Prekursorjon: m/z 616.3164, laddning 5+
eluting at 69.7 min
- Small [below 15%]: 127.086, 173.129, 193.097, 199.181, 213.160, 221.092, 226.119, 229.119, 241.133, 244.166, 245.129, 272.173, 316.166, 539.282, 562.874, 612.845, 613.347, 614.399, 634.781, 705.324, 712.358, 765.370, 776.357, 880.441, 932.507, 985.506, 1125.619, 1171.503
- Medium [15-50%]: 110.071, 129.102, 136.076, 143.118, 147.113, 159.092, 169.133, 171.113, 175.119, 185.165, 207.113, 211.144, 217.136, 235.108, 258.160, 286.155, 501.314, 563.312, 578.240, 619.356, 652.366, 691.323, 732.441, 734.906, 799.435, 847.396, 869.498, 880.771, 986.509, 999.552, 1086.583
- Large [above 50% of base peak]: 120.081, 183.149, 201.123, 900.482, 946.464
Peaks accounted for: imm(H) 110.071, imm(F) 120.081, imm(Y) 136.076, y1 175.119, a2 201.123, b2 229.119, y2 272.173, y10²⁺ 563.312, y11²⁺ 612.845, y11²⁺ M+1 613.347, y5 619.356, y6 732.441, y13²⁺ 734.906, y7 869.498, y22³⁺ 880.441, y22³⁺ M+1 880.771, y10 1125.619
Possible sequences:
* DIPIYSMC[Carbamidomethyl]EHHLLPFVGQAHIAYIPR, good
Modifications: carbamidomethylation on C8 | Calculated monoisotopic mass: 3076.5415 Da | Precursor mass error: +1.3 ppm | Bonds covered: 10 of 25 | Species: Dehalobacter restrictus | Measured neutral mass: 3076.546 Da

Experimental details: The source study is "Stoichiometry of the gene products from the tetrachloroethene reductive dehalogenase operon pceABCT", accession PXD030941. The origin of the sample is Dehalobacter restrictus. Enzyme used for proteolysis: trypsin. Instrument used: Orbitrap Exploris 480. Fragmentation used: HCD.